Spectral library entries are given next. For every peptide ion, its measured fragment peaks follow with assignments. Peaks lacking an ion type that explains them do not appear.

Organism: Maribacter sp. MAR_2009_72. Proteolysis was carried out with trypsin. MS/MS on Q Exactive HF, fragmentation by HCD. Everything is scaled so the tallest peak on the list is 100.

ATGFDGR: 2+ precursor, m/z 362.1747
- pico 74.061 intens. 84 "immonium T"
- pico 120.081 intens. 19 "immonium F"
- pico 145.097 intens. 100 "a2"
- pico 155.081 intens. 15 "b2-18"
- pico 173.092 intens. 50 "b2"
- pico 212.104 intens. 19 "b3-18"
- pico 215.115 intens. 14 "y2-17"
- pico 232.140 intens. 92 "y2"
- pico 326.657 intens. 13 "y6^2"
- pico 347.168 intens. 42 "y3"
- pico 494.237 intens. 34 "y4"
- pico 551.257 intens. 80 "y5"
P(correct): 98%

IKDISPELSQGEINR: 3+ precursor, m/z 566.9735
- pico 157.097 intens. 6 "int. SP-28"
- pico 175.119 intens. 20 "y1"
- pico 185.092 intens. 6 "int. SP"
- pico 199.108 intens. 7 "int. PE-28"
- pico 201.123 intens. 12 "int. IS"
- pico 216.098 intens. 11 "int. SQ"
- pico 227.102 intens. 19 "int. PE"
- pico 242.187 intens. 7 "b2"
- pico 272.134 intens. 7 "y2-17"
- pico 289.161 intens. 15 "y2"
- pico 314.133 intens. 7 "int. SPE"
- pico 340.187 intens. 10 "b3-17"
- pico 349.682 intens. 13 "y6-18^2"
- pico 357.213 intens. 9 "b3"
- pico 392.217 intens. 7 "b7^2"
- pico 393.689 intens. 5 "y7-17^2"
- pico 402.247 intens. 21 "y3"
- pico 427.219 intens. 6 "int. ISPE"
- pico 444.243 intens. 9 "int. KDIS"
- pico 531.287 intens. 15 "y4"
- pico 557.328 intens. 13 "b5"
- pico 571.793 intens. 7 "y10^2"
- pico 588.309 intens. 100 "y5"
- pico 699.341 intens. 20 "y6-17"
- pico 716.367 intens. 37 "y6"
- pico 765.408 intens. 5 "b7-18"
- pico 783.424 intens. 41 "b7"
- pico 786.373 intens. 11 "y7-17"
- pico 803.398 intens. 52 "y7"
- pico 896.510 intens. 8 "b8"
- pico 916.484 intens. 13 "y8"
P(correct): 95%

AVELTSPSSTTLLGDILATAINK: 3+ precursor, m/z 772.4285
- pico 171.113 intens. 49 "b2"
- pico 185.092 intens. 8 "int. SP"
- pico 187.144 intens. 11 "int. LT-28"
- pico 201.123 intens. 11 "int. VE-28"
- pico 215.139 intens. 16 "int. LT"
- pico 227.175 intens. 7 "int. LL"
- pico 229.117 intens. 12 "int. VE"
- pico 244.130 intens. 11 "y2-17"
- pico 261.156 intens. 47 "y2"
- pico 286.140 intens. 17 "int. TSP"
- pico 300.155 intens. 43 "b3"
- pico 357.219 intens. 9 "y3-17"
- pico 374.240 intens. 21 "y3"
- pico 399.224 intens. 7 "int. LTSP"
- pico 413.244 intens. 15 "b4"
- pico 445.277 intens. 24 "y4"
- pico 496.272 intens. 7 "b5-18"
- pico 514.289 intens. 18 "b5"
- pico 546.325 intens. 36 "y5"
- pico 583.307 intens. 18 "b6-18"
- pico 587.306 intens. 9 "int. PSSTTL"
- pico 601.322 intens. 9 "b6"
- pico 617.361 intens. 57 "y6"
- pico 730.446 intens. 58 "y7"
- pico 843.533 intens. 15 "y8"
- pico 872.440 intens. 21 "b9"
- pico 958.558 intens. 21 "y9"
- pico 1015.578 intens. 100 "y10"
- pico 1056.528 intens. 16 "b11-18"
- pico 1128.666 intens. 36 "y11"
- pico 1169.613 intens. 11 "b12-18"
- pico 1241.758 intens. 9 "y12"
P(correct): 99%

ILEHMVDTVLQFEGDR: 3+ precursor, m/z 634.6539
- pico 173.129 intens. 22 "int. TV-28"
- pico 175.119 intens. 55 "y1"
- pico 183.113 intens. 15 "int. TV-18"
- pico 199.181 intens. 24 "a2"
- pico 201.123 intens. 32 "int. TV"
- pico 203.121 intens. 12 "int. MV-28"
- pico 215.140 intens. 17 "int. LE-28"
- pico 227.175 intens. 12 "b2"
- pico 231.115 intens. 14 "int. MV"
- pico 242.151 intens. 29 "int. LQ"
- pico 243.134 intens. 12 "int. LE"
- pico 347.167 intens. 38 "y3"
- pico 367.166 intens. 15 "y6-18^2"
- pico 476.211 intens. 33 "y4"
- pico 623.277 intens. 100 "y5"
- pico 723.396 intens. 27 "b6"
- pico 733.328 intens. 17 "y6-18"
- pico 734.308 intens. 34 "y6-17"
- pico 751.334 intens. 79 "y6"
- pico 829.395 intens. 16 "y14-18^2"
- pico 838.419 intens. 28 "b7"
- pico 864.421 intens. 61 "y7"
- pico 921.448 intens. 51 "b8-18"
- pico 939.459 intens. 38 "b8"
- pico 1020.518 intens. 44 "b9-18"
- pico 1038.524 intens. 38 "b9"
P(correct): 99%